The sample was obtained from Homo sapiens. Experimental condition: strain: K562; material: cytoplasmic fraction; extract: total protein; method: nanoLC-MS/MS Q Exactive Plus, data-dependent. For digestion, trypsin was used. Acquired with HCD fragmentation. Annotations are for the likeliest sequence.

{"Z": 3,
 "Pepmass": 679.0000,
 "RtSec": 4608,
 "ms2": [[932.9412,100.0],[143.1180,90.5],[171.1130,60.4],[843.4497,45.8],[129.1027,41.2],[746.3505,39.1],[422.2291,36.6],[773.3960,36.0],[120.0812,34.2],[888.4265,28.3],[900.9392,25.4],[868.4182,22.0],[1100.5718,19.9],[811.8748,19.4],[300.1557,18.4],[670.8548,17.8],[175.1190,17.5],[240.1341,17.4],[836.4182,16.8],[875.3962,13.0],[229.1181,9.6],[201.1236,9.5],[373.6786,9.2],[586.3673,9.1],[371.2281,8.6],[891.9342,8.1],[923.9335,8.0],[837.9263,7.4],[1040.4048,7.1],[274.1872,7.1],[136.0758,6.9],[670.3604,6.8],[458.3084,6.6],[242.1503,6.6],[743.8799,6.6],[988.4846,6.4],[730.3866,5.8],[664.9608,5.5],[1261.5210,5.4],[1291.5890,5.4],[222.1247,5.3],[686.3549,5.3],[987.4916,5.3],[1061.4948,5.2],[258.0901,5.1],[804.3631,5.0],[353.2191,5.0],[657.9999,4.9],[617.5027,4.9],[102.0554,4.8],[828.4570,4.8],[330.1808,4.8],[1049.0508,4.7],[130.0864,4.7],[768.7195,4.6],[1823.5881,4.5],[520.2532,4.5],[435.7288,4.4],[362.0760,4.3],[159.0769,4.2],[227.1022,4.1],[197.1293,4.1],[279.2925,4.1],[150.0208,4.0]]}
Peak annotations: y1 = 175.1190 | y2 = 274.1872 | y4 = 458.3084 | y5 = 586.3673 | y7 = 843.4497 | y7++ = 422.2291 | y13++ = 811.8748 | y14++ = 868.4182 | y15++ = 932.9412 | b2 = 171.1130 | b3 = 300.1557 | b9 = 1061.4948 | y14-CH4SO++ = 836.4182 | y15-CH4SO++ = 900.9392 | y15-H2O++ = 923.9335 | a2 = 143.1180 | internal VE-CO = 201.1236 | internal VE = 229.1181 | internal PC(+57.02) = 258.0901 | imm E = 102.0554
First choice: AVELM(+15.99)DRTEMPC(+57.02)QALVR (low) / AVELMDRTEM(+15.99)PC(+57.02)QALVR (low)
These differ only in where the modification sits.
From protein: Cytoskeleton-associated protein 5 (CKAP5, Q14008)